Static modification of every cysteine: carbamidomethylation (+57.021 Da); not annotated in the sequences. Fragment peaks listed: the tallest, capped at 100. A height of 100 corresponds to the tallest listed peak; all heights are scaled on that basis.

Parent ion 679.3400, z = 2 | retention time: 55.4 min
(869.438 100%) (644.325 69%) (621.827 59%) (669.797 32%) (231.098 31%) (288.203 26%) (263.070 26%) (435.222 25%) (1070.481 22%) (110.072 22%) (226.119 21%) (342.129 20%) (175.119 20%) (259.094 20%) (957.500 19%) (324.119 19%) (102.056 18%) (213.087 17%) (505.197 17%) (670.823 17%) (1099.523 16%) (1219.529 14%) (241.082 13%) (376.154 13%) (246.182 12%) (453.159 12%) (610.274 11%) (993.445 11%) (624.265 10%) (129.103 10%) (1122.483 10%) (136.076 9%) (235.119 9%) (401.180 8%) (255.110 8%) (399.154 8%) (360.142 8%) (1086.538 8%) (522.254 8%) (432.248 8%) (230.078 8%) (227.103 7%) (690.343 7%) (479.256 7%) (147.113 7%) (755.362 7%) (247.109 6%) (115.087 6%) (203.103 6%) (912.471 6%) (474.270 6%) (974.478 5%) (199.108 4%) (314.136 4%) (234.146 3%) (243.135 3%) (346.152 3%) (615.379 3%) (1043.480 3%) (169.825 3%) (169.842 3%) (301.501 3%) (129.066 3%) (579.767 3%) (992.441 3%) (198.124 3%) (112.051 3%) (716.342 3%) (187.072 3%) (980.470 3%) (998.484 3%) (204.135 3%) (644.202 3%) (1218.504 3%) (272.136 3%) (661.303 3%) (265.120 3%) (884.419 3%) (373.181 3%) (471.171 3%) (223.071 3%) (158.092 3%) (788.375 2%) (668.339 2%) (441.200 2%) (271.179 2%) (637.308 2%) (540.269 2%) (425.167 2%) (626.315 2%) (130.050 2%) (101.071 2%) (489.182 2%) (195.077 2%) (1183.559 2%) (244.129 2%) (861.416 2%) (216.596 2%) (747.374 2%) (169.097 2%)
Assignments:
mz,ion
175.119,y1 +R
288.203,y2 +L
474.270,y4 +GE
690.343,y6 +SE
957.500,y9 +PAV
479.256,y9^2+
1086.538,y10 +E
621.827,y11^2+ +R
272.136,b2 +DR
401.180,b3 +E
668.339,b6 +PAV
755.362,b7 +S
884.419,b8 +E
1070.481,b10 +GE
1183.559,b11 +L
158.092,y1-NH3
271.179,y2-NH3
255.110,b2-NH3
373.181,a3
670.823,prec-NH3^2+
102.056,E immonium
Sequence: DREPAVSEGELR (99%)
Formula: C55H92N18O22 | Calculated mass: 1356.6634 Da | Precursor mass error: +1.5 ppm | Intensity explained: 25% | Bond coverage: 8 of 11 | Source protein: Methylthioribose-1-phosphate isomerase (MRI1, A0A8V0XJU7) | Location: 126-137 | Taxon: Gallus gallus | Observed mass: 1356.665 Da | Order not shown by the fragments: P4-V6, G9-E10

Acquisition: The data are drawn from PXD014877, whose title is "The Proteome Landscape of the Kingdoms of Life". Experimental condition: organism: Gallus gallus; fraction: high-pH fraction 7. The peptides result from digestion with trypsin. Setup: Q Exactive, HCD.